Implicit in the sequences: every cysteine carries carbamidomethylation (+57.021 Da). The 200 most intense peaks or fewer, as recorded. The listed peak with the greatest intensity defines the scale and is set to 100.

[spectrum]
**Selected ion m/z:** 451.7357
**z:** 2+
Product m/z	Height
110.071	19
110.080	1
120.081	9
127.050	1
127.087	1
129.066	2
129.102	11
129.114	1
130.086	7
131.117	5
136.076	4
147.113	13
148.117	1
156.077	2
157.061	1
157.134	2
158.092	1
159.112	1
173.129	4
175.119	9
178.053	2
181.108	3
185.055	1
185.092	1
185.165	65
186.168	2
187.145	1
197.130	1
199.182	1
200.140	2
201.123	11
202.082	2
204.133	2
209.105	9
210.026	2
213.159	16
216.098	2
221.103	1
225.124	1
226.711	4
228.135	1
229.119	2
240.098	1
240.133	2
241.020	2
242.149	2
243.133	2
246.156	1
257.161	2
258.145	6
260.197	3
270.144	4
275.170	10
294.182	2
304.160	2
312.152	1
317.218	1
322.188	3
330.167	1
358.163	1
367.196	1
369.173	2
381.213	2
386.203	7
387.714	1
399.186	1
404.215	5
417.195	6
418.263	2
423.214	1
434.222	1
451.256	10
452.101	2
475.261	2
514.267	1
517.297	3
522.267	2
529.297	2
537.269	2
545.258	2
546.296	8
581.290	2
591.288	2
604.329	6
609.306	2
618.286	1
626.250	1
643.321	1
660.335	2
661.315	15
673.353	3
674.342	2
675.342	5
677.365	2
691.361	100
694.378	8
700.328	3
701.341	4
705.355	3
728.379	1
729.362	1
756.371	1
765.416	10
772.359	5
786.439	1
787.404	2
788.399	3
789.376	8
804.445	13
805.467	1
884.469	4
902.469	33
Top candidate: HALAESFK (moderate, 70%); something else (very low, 30%)
Neutral mass: 901.457 Da
Annotation: 110.071 = imm H | 120.081 = imm F | 129.102 = y1-H2O | 130.086 = y1-NH3 | 147.113 = y1 | 148.117 = y1 iso1 | 181.108 = a2 | 209.105 = b2 | 294.182 = y2 | 322.188 = b3 | 381.213 = y3 | 522.267 = b5 | 581.290 = y5 | 591.288 = b6-H2O | 609.306 = b6 | 694.378 = y6 | 728.379 = a7 | 756.371 = b7 | 765.416 = y7 | 902.469 = precursor

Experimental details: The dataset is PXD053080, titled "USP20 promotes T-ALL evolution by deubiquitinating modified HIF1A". The sample analysed here came from Homo sapiens. Sample conditions: material: cell lysate immunoprecipitate; genotype: USP20-Flag overexpression; treatment: anti-Flag (USP20-Flag) pull-down. Enzymatic digestion was performed using trypsin. Mass spectrometer used: Orbitrap Exploris 480. These are deconvoluted peaks, so an ion of higher charge, the precursor included, can appear at its 1+ m/z.